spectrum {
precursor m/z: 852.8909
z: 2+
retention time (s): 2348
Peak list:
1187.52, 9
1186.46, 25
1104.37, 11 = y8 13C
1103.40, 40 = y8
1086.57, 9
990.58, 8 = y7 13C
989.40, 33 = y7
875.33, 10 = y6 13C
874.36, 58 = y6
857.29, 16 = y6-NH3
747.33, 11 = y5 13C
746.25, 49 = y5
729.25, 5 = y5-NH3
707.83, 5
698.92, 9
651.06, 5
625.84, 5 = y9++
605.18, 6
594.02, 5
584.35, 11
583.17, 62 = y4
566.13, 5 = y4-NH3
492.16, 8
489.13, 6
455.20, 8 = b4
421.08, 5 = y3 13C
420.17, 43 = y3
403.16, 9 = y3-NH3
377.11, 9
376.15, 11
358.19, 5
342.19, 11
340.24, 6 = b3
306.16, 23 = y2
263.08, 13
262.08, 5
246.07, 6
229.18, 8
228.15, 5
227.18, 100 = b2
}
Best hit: ILLDM(ox)NDQYYNMR
Match confidence: 0.99
Modified residues: oxidation on M5; Chemical formula: C73H113N19O24S2; Precursor mass error: +1.5 ppm; Share of listed intensity explained: 75%; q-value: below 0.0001; Source protein: Peptidase T (pepT, P55179); Location: 313-325; Protein's organism: Bacillus subtilis; Residues the ladder does not order: M12-R13

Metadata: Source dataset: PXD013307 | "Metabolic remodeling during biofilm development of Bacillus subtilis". The sample was obtained from Bacillus subtilis subsp. subtilis NCIB 3610 = ATCC 6051 = DSM 10. Recorded for this sample: strain: NCIB 3610; material: pellicle biofilm cells; time: 28 h. Protease: trypsin. These are HCD spectra. Fragments were measured at unit resolution, so match them within 0.5 m/z.